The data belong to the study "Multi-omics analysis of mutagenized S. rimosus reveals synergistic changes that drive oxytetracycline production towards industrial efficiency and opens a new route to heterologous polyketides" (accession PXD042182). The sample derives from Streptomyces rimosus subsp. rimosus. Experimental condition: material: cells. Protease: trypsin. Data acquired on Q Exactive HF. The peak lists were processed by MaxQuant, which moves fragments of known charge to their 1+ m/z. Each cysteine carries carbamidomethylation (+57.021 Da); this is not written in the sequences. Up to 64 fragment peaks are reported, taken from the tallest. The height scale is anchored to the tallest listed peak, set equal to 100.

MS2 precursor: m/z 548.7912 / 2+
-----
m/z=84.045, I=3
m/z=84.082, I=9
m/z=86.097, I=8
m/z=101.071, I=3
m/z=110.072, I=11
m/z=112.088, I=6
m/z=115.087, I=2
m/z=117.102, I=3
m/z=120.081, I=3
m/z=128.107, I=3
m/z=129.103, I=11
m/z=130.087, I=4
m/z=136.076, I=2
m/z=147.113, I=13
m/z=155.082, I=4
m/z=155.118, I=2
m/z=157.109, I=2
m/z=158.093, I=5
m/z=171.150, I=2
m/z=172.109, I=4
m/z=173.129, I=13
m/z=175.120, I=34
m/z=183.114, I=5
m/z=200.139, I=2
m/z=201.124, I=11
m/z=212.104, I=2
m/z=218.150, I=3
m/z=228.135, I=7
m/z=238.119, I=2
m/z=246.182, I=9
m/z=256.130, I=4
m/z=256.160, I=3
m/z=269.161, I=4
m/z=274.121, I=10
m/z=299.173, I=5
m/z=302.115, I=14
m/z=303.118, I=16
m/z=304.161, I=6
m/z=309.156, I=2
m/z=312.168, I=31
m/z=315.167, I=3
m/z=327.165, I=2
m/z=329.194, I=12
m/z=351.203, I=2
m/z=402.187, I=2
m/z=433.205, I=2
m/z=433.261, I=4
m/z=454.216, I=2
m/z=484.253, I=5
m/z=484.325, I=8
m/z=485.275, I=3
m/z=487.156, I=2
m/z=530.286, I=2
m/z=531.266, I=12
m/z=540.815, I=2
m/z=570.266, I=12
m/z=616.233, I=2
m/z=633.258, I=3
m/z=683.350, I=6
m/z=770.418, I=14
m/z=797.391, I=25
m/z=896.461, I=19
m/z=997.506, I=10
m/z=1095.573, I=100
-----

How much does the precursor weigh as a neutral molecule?
First m/z − 1.00728, then × 2: 1095.568 Da.

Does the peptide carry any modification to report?
None.

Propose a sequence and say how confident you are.
1) VTVNLHEER, 99%

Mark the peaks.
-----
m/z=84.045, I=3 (imm E-H2O)
m/z=84.082, I=9 (n/a)
m/z=86.097, I=8 (imm L/I)
m/z=101.071, I=3 (n/a)
m/z=110.072, I=11 (imm H)
m/z=112.088, I=6 (imm R-NH3)
m/z=115.087, I=2 (n/a)
m/z=117.102, I=3 (n/a)
m/z=120.081, I=3 (n/a)
m/z=128.107, I=3 (n/a)
m/z=129.103, I=11 (n/a)
m/z=130.087, I=4 (n/a)
m/z=136.076, I=2 (n/a)
m/z=147.113, I=13 (n/a)
m/z=155.082, I=4 (n/a)
m/z=155.118, I=2 (n/a)
m/z=157.109, I=2 (y_1-H2O+)
m/z=158.093, I=5 (y_1-NH3+)
m/z=171.150, I=2 (n/a)
m/z=172.109, I=4 (n/a)
m/z=173.129, I=13 (a_2+)
m/z=175.120, I=34 (y_1+)
m/z=183.114, I=5 (b_2-H2O+)
m/z=200.139, I=2 (n/a)
m/z=201.124, I=11 (b_2+)
m/z=212.104, I=2 (n/a)
m/z=218.150, I=3 (n/a)
m/z=228.135, I=7 (n/a)
m/z=238.119, I=2 (n/a)
m/z=246.182, I=9 (n/a)
m/z=256.130, I=4 (n/a)
m/z=256.160, I=3 (n/a)
m/z=269.161, I=4 (n/a)
m/z=274.121, I=10 (n/a)
m/z=299.173, I=5 (n/a)
m/z=302.115, I=14 (n/a)
m/z=303.118, I=16 (n/a)
m/z=304.161, I=6 (y_2+)
m/z=309.156, I=2 (n/a)
m/z=312.168, I=31 (n/a)
m/z=315.167, I=3 (internal TVN)
m/z=327.165, I=2 (n/a)
m/z=329.194, I=12 (n/a)
m/z=351.203, I=2 (n/a)
m/z=402.187, I=2 (n/a)
m/z=433.205, I=2 (y_3+)
m/z=433.261, I=4 (n/a)
m/z=454.216, I=2 (n/a)
m/z=484.253, I=5 (n/a)
m/z=484.325, I=8 (n/a)
m/z=485.275, I=3 (n/a)
m/z=487.156, I=2 (n/a)
m/z=530.286, I=2 (n/a)
m/z=531.266, I=12 (n/a)
m/z=540.815, I=2 (n/a)
m/z=570.266, I=12 (y_4+)
m/z=616.233, I=2 (n/a)
m/z=633.258, I=3 (n/a)
m/z=683.350, I=6 (y_5+)
m/z=770.418, I=14 (n/a)
m/z=797.391, I=25 (y_6+)
m/z=896.461, I=19 (y_7+)
m/z=997.506, I=10 (y_8+)
m/z=1095.573, I=100 (n/a)
-----

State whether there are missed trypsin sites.
It has none.

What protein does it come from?
Adenylyltransferase/sulfurtransferase MoeZ (moeZ, A0ABY3Z0B4), residues 144 to 152.

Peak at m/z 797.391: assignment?
The peak at m/z 797.391 is assigned to y_6+, which represents the last 6 residues (NLHEER), charge 1+.

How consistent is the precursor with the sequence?
Against the calculated m/z of 548.7909, the error is +0.5 ppm.